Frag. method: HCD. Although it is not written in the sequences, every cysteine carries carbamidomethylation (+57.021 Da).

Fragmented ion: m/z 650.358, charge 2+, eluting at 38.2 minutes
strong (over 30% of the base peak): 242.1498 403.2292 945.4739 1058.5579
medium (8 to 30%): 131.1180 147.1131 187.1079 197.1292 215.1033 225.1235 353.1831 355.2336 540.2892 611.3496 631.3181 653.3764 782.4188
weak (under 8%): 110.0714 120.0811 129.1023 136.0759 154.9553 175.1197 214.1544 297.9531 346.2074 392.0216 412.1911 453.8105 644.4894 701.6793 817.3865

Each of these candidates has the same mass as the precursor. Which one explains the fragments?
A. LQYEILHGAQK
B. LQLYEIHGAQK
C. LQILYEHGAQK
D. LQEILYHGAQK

Choose B, LQLYEIHGAQK.

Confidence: firm, 99%
Fragment assignments: 110.0714 = immonium H, 129.1023 = y1-H2O, 136.0759 = immonium Y, 147.1131 = y1, 214.1544 = a2, 225.1235 = b2-NH3, 242.1498 = b2, 346.2074 = y3, 355.2336 = b3, 403.2292 = y4, 540.2892 = y5, 653.3764 = y6, 782.4188 = y7, 945.4739 = y8, 1058.5579 = y9